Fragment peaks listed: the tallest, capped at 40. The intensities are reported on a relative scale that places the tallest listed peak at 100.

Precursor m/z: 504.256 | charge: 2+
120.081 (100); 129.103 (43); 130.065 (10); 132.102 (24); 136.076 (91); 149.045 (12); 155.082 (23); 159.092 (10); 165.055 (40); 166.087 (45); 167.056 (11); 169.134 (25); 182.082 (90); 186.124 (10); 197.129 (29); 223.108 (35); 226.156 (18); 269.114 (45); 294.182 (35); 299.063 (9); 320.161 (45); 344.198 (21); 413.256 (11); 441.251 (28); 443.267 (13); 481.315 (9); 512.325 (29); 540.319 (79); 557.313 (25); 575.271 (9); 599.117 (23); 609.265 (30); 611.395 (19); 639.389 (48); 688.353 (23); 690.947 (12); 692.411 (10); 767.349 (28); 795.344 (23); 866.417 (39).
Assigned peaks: 166.087 (y(1) +F); 223.108 (y(2) +G); 320.161 (y(3) +P); 557.313 (b(5)); 688.353 (b(6) +M); 120.081 (immonium F)
What it could be:
1. MPKISMPGF, probability 99%
Modifications: none; Formula: C46H74N10O11S2; Calculated monoisotopic mass: 1006.4980 Da; Bonds covered: 4 of 8; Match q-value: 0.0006; Neutral mass: 1006.497 Da; Residues whose order the peaks leave open: M1-S5

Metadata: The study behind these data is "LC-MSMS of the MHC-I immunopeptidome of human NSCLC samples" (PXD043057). Species: Homo sapiens. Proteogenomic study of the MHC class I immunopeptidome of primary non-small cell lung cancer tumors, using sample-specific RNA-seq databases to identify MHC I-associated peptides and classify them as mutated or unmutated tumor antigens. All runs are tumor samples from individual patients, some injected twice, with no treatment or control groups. The sample: material: lung tumor tissue; clinical group: non-small cell lung carcinoma; extract: MHC class I immunoprecipitation (W6/32), eluted peptides. Protease: none. The instrument was orbitrap.